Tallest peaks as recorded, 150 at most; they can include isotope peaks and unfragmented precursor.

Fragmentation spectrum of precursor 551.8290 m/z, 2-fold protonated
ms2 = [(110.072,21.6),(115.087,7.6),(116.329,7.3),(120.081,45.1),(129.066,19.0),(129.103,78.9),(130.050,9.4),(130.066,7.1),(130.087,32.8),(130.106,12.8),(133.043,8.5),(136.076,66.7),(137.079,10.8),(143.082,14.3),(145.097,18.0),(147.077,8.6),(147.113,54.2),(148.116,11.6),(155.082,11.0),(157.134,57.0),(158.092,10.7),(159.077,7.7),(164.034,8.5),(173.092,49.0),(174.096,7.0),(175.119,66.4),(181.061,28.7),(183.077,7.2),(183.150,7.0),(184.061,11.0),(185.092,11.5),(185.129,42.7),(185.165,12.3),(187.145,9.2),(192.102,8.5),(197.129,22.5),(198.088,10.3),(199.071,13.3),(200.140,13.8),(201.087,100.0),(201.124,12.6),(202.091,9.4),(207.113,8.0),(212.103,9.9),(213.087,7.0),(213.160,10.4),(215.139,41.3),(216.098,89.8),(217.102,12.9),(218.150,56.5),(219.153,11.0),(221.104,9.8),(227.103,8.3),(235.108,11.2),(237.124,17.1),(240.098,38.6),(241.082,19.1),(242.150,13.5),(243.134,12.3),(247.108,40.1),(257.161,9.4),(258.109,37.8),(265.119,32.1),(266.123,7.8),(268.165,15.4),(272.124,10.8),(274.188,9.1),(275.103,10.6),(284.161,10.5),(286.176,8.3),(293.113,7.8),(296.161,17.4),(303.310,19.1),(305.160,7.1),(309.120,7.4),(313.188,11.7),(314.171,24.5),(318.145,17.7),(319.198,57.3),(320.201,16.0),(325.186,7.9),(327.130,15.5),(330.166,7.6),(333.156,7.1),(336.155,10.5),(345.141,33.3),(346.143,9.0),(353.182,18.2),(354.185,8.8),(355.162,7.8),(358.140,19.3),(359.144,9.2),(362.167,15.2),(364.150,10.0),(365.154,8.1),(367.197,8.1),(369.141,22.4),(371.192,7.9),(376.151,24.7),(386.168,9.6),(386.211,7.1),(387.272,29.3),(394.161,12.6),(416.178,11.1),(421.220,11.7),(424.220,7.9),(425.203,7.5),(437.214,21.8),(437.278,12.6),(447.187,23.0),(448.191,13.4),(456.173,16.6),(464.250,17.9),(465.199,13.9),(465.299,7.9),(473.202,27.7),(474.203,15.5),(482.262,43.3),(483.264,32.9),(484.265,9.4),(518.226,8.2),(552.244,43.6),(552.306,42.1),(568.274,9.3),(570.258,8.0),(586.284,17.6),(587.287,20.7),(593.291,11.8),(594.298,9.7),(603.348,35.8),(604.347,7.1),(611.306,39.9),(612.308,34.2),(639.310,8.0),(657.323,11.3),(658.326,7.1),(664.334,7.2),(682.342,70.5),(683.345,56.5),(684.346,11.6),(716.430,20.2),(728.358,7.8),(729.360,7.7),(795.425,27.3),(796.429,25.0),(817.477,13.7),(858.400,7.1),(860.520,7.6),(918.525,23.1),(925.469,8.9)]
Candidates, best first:
* ALTTITDLVR (good)
Modifications: none; Formula: C48H87N13O16; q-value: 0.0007; Taxon: Mus musculus; Precursor neutral mass: 1101.643 Da
Fragment annotation: {"157.134": "a2", "158.092": "y1-NH3", "175.119": "y1", "185.129": "b2", "257.161": "y2-NH3", "268.165": "b3-H2O", "274.188": "y2", "286.176": "b3", "387.272": "y3", "603.348": "y5", "604.347": "y5 13C", "716.430": "y6", "817.477": "y7", "918.525": "y8"}

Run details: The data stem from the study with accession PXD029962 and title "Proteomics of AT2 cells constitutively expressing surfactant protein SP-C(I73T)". The sample is from Mus musculus. Sample conditions: strain: C57BL/6J; material: isolated lung alveolar type 2 cells; genotype: wild type (WT/CreERT). The proteins had been digested by trypsin. Instrument: Q Exactive HF; fragmentation: HCD.